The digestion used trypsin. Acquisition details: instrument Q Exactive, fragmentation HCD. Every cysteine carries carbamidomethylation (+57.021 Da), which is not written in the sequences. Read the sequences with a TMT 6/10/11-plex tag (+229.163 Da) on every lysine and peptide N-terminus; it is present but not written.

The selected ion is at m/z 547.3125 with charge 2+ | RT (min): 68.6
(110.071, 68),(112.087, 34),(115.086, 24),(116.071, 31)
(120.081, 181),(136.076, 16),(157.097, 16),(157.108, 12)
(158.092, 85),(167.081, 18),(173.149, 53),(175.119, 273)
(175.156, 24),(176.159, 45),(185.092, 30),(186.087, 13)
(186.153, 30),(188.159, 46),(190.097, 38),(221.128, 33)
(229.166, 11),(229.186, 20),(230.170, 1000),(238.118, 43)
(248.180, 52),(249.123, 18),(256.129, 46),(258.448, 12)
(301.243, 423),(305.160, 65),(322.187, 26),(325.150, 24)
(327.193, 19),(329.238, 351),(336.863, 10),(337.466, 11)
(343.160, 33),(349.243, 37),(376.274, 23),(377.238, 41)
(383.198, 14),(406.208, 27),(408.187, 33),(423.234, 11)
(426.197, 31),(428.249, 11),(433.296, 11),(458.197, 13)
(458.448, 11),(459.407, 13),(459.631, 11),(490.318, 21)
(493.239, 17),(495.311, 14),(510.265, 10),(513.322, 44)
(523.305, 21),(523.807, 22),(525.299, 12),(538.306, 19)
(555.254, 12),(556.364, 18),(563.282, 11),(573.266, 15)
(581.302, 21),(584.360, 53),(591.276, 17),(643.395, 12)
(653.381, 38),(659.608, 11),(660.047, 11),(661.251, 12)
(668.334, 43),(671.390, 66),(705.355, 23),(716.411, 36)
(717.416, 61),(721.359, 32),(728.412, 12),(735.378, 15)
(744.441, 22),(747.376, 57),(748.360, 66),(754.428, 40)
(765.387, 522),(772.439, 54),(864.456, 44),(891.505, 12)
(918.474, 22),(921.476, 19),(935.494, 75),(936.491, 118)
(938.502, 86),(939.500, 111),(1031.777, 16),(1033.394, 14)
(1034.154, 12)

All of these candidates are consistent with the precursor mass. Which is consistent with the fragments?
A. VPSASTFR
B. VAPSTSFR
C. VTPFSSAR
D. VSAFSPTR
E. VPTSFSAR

Choose A, VPSASTFR.

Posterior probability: 0.99
Fragment assignments: 175.119 is y1; 322.187 is y2; 423.234 is y3; 510.265 is y4; 581.302 is y5; 668.334 is y6; 765.387 is y7; 383.198 is y7++; 329.238 is b1; 513.322 is b3; 584.360 is b4; 671.390 is b5; 772.439 is b6; 157.108 is y1-H2O; 158.092 is y1-NH3; 305.160 is y2-NH3; 406.208 is y3-NH3; 493.239 is y4-NH3; 747.376 is y7-H2O; 748.360 is y7-NH3; 495.311 is b3-H2O; 653.381 is b5-H2O; 754.428 is b6-H2O; 301.243 is a1; 556.364 is a4; 643.395 is a5; 744.441 is a6; 538.306 is parent-H2O++; 157.097 is int PS-CO; 167.081 is int PS-H2O; 185.092 is int PS; 221.128 is int TF-CO; 238.118 is int PSA-H2O; 249.123 is int TF; 256.129 is int PSA; 343.160 is int PSAS; 591.276 is int PSASTF; 112.087 is imm R-NH3; 120.081 is imm F; 230.170 is cleaved tag